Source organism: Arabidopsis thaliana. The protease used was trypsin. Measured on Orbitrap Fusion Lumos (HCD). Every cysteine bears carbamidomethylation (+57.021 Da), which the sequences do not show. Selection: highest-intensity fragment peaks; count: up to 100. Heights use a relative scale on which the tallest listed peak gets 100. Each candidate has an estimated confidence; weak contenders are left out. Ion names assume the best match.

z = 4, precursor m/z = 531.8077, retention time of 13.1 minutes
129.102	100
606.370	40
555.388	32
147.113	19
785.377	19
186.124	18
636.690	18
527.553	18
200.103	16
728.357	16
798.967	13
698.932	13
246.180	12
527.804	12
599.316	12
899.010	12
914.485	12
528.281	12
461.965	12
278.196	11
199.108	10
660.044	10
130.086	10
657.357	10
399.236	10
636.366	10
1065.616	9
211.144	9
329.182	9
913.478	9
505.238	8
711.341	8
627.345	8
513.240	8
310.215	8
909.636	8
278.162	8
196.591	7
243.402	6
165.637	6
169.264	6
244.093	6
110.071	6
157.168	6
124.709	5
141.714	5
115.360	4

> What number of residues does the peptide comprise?
Length: 20 residues.

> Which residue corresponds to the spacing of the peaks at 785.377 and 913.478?
Here the gap is 128.101, a match for lysine (K) with its residue mass of 128.095.

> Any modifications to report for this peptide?
None to report.

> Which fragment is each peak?
147.113 -> y_1; 246.180 -> y_2; 555.388 -> y_5; 278.196 -> y_5 2+; 606.370 -> y_11 2+; 698.932 -> y_13 2+; 798.967 -> y_15 2+; 899.010 -> y_17 2+; 399.236 -> b_4; 528.281 -> b_5; 599.316 -> b_6; 728.357 -> b_7; 785.377 -> b_8; 913.478 -> b_9; 660.044 -> b_19 3+; 129.102 -> y_1-H2O; 130.086 -> y_1-NH3; 711.341 -> b_7-NH3; 527.553 -> p-NH3 4+; 186.124 -> internal GK; 200.103 -> internal AQ; 211.144 -> internal PI; 310.215 -> internal PIV; 657.357 -> internal PSESKK; 527.804 -> p-NH3 4+ isotope

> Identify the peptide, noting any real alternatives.
KAQAEAEGKPSESKKPIVVK
Conf.: confident, 99%

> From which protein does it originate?
Large ribosomal subunit protein eL8z (RPL7AA, P49692), residues 109 to 128; the same sequence is also encoded elsewhere (other genes: 1).

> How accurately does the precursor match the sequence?
That is an error of +3.1 ppm, since the calculated m/z is 531.8060.